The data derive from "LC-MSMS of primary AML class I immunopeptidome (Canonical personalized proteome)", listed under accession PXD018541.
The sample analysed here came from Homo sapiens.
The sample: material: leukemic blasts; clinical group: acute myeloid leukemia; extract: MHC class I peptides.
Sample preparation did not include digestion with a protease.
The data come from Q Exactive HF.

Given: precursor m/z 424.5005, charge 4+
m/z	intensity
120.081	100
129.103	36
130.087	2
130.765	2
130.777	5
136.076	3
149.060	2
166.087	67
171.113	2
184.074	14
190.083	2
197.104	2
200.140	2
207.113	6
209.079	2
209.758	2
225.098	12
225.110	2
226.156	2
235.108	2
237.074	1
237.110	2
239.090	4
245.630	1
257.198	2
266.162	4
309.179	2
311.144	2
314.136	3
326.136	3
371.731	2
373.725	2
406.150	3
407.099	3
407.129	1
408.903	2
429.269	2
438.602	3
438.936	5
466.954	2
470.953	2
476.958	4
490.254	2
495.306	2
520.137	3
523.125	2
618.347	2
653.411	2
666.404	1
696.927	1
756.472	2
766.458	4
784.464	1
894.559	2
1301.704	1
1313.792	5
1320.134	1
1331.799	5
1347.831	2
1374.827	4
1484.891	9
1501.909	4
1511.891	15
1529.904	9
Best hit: HSHKKKKIRTSPTF
Chance of being right: 99%
Mods: none; Calculated monoisotopic mass: 1693.9740 Da; Share of listed intensity explained: 60%; Bond coverage: 7 of 13; Organism: Homo sapiens; Residues the ladder does not order: H1-S2, H3-K4, K7-S11
Interpreted peaks:
120.081	100	imm F
129.103	36	?
130.087	2	?
130.765	2	?
130.777	5	?
136.076	3	?
149.060	2	?
166.087	67	y1
171.113	2	?
184.074	14	?
190.083	2	?
197.104	2	a2
200.140	2	?
207.113	6	?
209.079	2	?
209.758	2	?
225.098	12	b2
225.110	2	?
226.156	2	?
235.108	2	?
237.074	1	?
237.110	2	?
239.090	4	?
245.630	1	b4 2+
257.198	2	int(KK)
266.162	4	int(HK)
309.179	2	?
311.144	2	?
314.136	3	?
326.136	3	?
371.731	2	?
373.725	2	b6 2+
406.150	3	?
407.099	3	?
407.129	1	?
408.903	2	?
429.269	2	?
438.602	3	?
438.936	5	?
466.954	2	?
470.953	2	?
476.958	4	b12 3+
490.254	2	b4
495.306	2	?
520.137	3	?
523.125	2	?
618.347	2	b5
653.411	2	?
666.404	1	b11 2+
696.927	1	?
756.472	2	?
766.458	4	?
784.464	1	?
894.559	2	?
1301.704	1	?
1313.792	5	b11-H2O
1320.134	1	?
1331.799	5	b11
1347.831	2	?
1374.827	4	?
1484.891	9	?
1501.909	4	a13
1511.891	15	b13-H2O
1529.904	9	b13